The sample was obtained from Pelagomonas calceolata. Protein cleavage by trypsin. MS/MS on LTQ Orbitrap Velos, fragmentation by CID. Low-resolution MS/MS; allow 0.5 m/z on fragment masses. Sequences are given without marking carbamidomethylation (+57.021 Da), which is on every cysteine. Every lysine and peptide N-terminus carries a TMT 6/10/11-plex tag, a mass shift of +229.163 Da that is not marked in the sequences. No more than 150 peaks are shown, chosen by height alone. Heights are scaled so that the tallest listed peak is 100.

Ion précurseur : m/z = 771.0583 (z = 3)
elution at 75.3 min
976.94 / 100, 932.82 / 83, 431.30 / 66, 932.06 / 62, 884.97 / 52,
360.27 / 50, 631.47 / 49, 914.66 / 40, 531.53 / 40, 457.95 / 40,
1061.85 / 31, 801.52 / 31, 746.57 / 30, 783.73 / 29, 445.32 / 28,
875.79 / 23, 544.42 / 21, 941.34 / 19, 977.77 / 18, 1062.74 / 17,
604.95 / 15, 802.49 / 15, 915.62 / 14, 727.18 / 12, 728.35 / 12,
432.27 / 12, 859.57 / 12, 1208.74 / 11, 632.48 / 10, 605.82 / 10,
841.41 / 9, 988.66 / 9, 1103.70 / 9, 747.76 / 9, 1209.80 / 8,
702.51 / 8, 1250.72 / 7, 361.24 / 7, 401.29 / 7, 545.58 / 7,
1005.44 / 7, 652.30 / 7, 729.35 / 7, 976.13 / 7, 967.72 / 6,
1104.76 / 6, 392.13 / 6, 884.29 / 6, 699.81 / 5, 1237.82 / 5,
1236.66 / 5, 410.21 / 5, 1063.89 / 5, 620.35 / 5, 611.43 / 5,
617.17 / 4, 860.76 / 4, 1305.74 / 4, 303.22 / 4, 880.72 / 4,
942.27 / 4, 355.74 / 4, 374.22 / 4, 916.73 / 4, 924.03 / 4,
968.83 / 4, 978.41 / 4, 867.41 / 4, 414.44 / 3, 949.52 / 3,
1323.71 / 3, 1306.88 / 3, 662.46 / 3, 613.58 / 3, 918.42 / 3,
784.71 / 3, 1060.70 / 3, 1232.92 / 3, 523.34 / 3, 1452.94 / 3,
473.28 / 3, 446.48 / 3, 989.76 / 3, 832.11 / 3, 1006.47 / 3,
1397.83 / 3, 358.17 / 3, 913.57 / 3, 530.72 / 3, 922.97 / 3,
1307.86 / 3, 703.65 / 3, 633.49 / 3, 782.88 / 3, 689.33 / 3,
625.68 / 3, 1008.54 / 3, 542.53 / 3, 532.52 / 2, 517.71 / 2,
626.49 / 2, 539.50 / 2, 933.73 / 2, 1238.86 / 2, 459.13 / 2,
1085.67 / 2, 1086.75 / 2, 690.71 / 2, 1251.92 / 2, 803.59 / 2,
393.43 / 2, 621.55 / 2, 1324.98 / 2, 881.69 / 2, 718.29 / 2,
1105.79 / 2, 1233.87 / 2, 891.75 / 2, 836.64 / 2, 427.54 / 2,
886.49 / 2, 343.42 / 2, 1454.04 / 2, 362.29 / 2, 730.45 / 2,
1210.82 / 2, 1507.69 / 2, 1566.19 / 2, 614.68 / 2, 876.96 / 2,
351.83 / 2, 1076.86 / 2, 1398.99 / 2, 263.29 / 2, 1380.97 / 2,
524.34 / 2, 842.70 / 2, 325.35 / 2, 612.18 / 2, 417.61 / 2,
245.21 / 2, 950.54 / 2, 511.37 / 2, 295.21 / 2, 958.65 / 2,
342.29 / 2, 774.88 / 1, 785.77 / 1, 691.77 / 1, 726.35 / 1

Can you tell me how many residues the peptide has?
Its length is 19 residues.

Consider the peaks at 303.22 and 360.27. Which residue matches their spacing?
They sit 57.05 apart, and that matches glycine (G) (residue mass 57.02).

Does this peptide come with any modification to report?
No.

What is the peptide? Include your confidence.
GSAPCVLFFDELDSIAGQR (0.99)

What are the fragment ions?
303.22	y2
360.27	y3
361.24	y3 iso1
431.30	y4
432.27	y4 iso1
445.32	b3
446.48	b3 iso1
457.95	b7(2+)
531.53	b8(2+)
542.53	b4
544.42	y5
545.58	y5 iso1
604.95	b9(2+)
631.47	y6
632.48	y6 iso1
662.46	b10(2+)
702.51	b5
703.65	b5 iso1
727.18	b11(2+)
746.57	y7
747.76	y7 iso1
783.73	b12(2+)
801.52	b6
802.49	b6 iso1
859.57	y8
860.76	y8 iso1
875.79	b14-H2O(2+)
914.66	b7
915.62	b7 iso1
932.06	b15-H2O(2+)
941.34	b15(2+)
976.94	b16(2+)
988.66	y9
989.76	y9 iso1
1061.85	b8
1062.74	b8 iso1
1103.70	y10
1104.76	y10 iso1
1208.74	b9
1209.80	b9 iso1
1250.72	y11
1251.92	y11 iso1
1305.74	b10-H2O
1306.88	b10-H2O iso1
1323.71	b10
1397.83	y12
1398.99	y12 iso1
1452.94	b11
1454.04	b11 iso1